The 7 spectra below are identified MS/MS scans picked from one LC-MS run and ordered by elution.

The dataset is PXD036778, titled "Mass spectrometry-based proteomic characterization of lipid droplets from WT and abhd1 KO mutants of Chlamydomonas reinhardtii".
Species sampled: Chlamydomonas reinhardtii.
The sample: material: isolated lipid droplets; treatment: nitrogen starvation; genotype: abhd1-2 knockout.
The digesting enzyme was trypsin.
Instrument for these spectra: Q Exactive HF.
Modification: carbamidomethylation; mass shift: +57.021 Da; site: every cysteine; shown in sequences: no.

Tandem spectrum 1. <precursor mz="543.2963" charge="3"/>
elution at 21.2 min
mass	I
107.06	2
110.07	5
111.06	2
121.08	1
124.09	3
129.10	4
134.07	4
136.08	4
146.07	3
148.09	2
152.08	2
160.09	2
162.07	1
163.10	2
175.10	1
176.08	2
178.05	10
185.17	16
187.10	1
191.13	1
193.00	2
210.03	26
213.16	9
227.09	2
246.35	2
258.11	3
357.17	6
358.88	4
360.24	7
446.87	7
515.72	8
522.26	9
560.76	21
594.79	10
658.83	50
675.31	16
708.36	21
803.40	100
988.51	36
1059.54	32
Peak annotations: y3 +GRK (360.24); y8 (803.40); y10 +GK (988.51); y11 +A (1059.54); y14^2 +GEA (658.83); y15^2 +V (708.36); b2 +LV (213.16); y1-18 (129.10); a2 (185.17); internal GEA (258.11)
Candidate: LVVGEAAGKGGEAEGRK [very likely]
PTMs: none | Monoisotopic mass: 1626.8689 Da | Species: Chlamydomonas reinhardtii | Stretches of unproven order: L1-V2, G4-A6, G8-K9, G10-E14, G15-K17

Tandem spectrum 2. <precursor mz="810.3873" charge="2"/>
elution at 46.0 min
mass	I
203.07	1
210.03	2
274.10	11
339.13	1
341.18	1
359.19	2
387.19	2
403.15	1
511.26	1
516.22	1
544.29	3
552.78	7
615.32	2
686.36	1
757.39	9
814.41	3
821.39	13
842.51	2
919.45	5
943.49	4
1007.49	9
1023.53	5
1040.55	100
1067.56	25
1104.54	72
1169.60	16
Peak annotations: y7 (821.39); y9 +SV (1007.49); y10 +P (1104.54); y10^2 (552.78); b2 +SD (203.07); b3 +A (274.10); b4 +L (387.19); b5 +E (516.22); y7-64 (757.39); y10-64 (1040.55); y11-64 (1169.60); a4 (359.19); internal PSVG (341.18)
Candidate: SDALEPSVGNM[Oxidation]TQVR [very likely]
PTMs: oxidation on M11 | Monoisotopic mass: 1618.7621 Da | Species: Chlamydomonas reinhardtii | Stretches of unproven order: S1-D2, S7-V8, G9-R15

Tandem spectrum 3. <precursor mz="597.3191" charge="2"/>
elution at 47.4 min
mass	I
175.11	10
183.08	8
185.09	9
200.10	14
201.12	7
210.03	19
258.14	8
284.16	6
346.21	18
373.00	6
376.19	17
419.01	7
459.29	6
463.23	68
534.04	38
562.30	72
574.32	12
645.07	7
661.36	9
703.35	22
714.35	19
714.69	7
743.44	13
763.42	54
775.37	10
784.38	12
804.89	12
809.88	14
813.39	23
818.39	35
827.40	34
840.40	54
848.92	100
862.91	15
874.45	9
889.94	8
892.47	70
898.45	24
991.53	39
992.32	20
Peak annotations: y7 (763.42); y8 +E (892.47); y9 +V (991.53); y8-18 (874.45); b2-18 (185.09); b3-18 (284.16)
Candidate: TTVESISETVK [very likely]
PTMs: none | Monoisotopic mass: 1192.6187 Da | Species: Chlamydomonas reinhardtii | Stretches of unproven order: S5-K11

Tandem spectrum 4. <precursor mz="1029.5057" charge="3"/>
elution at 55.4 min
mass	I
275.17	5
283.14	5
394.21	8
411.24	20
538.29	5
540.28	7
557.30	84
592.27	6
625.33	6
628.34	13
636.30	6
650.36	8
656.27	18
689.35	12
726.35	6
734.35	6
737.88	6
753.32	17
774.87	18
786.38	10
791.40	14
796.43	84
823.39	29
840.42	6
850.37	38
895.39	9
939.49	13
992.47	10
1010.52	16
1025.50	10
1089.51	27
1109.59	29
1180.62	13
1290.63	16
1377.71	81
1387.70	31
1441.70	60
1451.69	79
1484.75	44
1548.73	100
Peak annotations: y2 +KQ (275.17); y5 +PAN (557.30); y6 +A (628.34); y8 +PA (796.43); y14 (1451.69); y14^2 (726.35); y15 +P (1548.73); y15^2 (774.87); y16^2 +P (823.39); b7 (538.29); b11 (939.49); b12 +A (1010.52); b13 +V (1109.59); b14 +A (1180.62); b17 +M[Oxidation]GG (1441.70); y5-17 (540.28); y15-64 (1484.75); y16-64^2 (791.40); b17-64 (1377.71); internal PPQA (394.21); internal PPQAM[Oxidation]D (656.27)
Candidate: GLGPGGVEKGSAVAM[Oxidation]GGPPPPQAM[Oxidation]DPAAPANKQ [very likely]
PTMs: oxidation on M15 and oxidation on M24 | Monoisotopic mass: 3085.4961 Da | Stretches of unproven order: G1-V7, E8-S11, M15-G17, P20-D25, P26-A27, P29-N31, K32-Q33

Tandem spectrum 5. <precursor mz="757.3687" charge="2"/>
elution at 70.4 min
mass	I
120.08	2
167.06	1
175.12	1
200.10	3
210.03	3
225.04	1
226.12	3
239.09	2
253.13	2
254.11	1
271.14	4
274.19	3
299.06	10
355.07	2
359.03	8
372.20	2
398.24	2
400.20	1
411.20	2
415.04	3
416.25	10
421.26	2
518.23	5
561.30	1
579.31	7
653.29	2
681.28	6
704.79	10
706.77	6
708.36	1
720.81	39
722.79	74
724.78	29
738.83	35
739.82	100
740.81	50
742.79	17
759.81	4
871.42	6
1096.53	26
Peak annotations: y4 (416.25); y5 +Y (579.31); y6 +E (708.36); y7 +Y (871.42); y9 +PQ (1096.53); b2 +QA (200.10); b3 +A (271.14); y4-18 (398.24); y5-18 (561.30); b3-18 (253.13); b3-17 (254.11); b4-18 (400.20); imm. F (120.08)
Candidate: QAAFPQYEYPTAK [very likely]
PTMs: none | Monoisotopic mass: 1512.7249 Da | Stretches of unproven order: Q1-A2, P5-Q6, P10-K13

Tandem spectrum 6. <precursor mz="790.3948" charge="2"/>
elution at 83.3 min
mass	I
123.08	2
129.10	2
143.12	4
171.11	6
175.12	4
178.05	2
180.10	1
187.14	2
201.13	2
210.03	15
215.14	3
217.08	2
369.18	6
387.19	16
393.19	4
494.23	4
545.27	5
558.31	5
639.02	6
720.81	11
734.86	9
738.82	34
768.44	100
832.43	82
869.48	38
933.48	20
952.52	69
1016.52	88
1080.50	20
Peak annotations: y1 +R (175.12); y3 +AM[Oxidation] (393.19); y4 +T (494.23); y7 +PLQ (832.43); y8 +T (933.48); y9 +M[Oxidation] (1080.50); b2 +GL (171.11); b4 +TD (387.19); y7-64 (768.44); y8-64 (869.48); y9-64 (1016.52); b4-18 (369.18); a2 (143.12)
Candidate: GLTDIM[Oxidation]TPLQTAM[Oxidation]R [near certain]
PTMs: oxidation on M6 and oxidation on M13 | Monoisotopic mass: 1578.7746 Da | Species: Chlamydomonas reinhardtii | Stretches of unproven order: G1-L2, T3-D4, P8-Q10, A12-M13

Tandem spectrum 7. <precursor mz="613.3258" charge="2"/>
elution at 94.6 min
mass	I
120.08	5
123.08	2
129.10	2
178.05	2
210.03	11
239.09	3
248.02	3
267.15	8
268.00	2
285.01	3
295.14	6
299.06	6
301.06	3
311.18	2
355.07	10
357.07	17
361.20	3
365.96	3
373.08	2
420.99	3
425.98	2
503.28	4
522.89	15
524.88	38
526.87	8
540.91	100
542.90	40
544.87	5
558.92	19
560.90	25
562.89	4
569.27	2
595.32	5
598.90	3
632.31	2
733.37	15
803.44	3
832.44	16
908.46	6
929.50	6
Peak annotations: y5 (503.28); y6 +E (632.31); y7 +T (733.37); y8 +V (832.44); b2 +FF (295.14); y1-18 (129.10); a2 (267.15); imm. F (120.08)
Candidate: FFVVTEGDLAK [very likely]
PTMs: none | Monoisotopic mass: 1224.6390 Da | Species: Chlamydomonas reinhardtii | Stretches of unproven order: G7-K11